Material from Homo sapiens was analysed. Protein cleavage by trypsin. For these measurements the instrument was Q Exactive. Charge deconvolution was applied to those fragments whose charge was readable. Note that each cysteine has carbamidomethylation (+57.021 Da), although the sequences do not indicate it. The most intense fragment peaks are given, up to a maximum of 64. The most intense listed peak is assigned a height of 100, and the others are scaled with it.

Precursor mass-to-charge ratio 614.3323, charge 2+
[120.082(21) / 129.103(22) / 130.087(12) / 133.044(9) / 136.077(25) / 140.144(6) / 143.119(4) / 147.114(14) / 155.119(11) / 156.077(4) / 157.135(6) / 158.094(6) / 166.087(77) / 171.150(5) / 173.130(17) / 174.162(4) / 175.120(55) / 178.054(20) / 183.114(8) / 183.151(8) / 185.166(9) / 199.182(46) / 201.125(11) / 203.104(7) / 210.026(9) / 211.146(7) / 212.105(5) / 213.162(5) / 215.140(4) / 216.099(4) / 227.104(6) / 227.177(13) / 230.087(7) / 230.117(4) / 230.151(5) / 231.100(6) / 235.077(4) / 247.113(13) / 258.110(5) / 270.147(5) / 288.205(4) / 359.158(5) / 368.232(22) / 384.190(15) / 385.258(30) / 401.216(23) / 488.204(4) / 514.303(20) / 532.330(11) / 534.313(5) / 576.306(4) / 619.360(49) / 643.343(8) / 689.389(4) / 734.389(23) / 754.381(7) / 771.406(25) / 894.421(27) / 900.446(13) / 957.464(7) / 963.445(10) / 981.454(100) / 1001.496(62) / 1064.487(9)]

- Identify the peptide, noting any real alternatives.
  LITEQELPER
Chance of being right: 99%

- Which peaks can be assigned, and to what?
  175.12 [y(1)], 401.22 [y(3)], 514.30 [y(4)], 643.34 [y(5)], 771.41 [y(6)], 900.45 [y(7)], 1001.50 [y(8)], 227.18 [b(2)], 158.09 [y(1)-NH3], 384.19 [y(3)-NH3], 754.38 [y(6)-NH3], 199.18 [a(2)], 359.16 [internal TEQ], 488.20 [internal TEQE]

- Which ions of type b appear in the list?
  b2.

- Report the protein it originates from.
  Dynamin-binding protein (DNMBP, Q6XZF7), residues 595 to 604.